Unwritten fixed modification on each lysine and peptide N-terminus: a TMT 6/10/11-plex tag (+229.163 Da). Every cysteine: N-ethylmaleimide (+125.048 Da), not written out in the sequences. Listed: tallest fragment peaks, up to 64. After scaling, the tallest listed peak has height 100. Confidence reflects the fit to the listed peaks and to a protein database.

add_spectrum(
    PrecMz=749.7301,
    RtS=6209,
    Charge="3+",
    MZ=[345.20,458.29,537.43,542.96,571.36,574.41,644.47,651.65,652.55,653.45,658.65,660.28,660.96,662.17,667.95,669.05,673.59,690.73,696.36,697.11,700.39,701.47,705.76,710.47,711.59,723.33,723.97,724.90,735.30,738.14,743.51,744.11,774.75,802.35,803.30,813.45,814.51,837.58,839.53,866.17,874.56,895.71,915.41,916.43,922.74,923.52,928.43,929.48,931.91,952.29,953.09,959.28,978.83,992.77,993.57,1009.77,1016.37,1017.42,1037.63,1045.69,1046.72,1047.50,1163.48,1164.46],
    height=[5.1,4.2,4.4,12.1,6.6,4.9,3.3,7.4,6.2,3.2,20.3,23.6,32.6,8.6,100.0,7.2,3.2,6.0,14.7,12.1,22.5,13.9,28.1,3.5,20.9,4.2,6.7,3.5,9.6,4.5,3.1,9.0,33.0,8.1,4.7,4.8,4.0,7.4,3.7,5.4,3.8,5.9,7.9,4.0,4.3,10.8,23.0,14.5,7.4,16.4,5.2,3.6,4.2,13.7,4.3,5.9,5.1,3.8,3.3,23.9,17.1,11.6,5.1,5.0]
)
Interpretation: DLLEIDRFTICGNRID
Conf.: near certain, 99%
Modifications: only the fixed ones; Chemical formula: C95[13C]4H160N25[15N]O31S; Calculated monoisotopic mass: 2246.1568 Da; Share of listed intensity explained: 52%; Source protein: Transmembrane anterior posterior transformation protein 1 (Tapt1, Q4VBD2); Location: 549-564; Protein's organism: Mus musculus; Neutral mass: 2246.168 Da
Assigned peaks: {"y(5)": 574.41, "y(6)": 802.35, "y(7)": 915.41, "y(8)": 1016.37, "y(9)": 1163.48, "y(10)^2": 660.28, "y(12)^2": 774.75, "y(14)^2": 895.71, "y(15)^2": 952.29, "b(1)": 345.20, "b(2)": 458.29, "b(3)": 571.36, "b(4)": 700.39, "b(5)": 813.45, "b(6)": 928.43, "b(7)^2": 542.96, "b(11)^2": 837.58, "b(12)^2": 866.17, "b(14)^3": 667.95, "b(15)^3": 705.76, "parent-H2O^3": 744.11, "y(6) M+1": 803.30, "y(7) M+1": 916.43, "b(6) M+1": 929.48, "y(8) M+1": 1017.42}

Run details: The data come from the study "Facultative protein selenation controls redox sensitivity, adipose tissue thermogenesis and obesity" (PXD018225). Source organism: Mus musculus. Enzymatic digestion was performed using trypsin. MS/MS on LTQ Orbitrap Velos, fragmentation by CID. Fragments were measured at unit resolution, so match them within 0.5 m/z.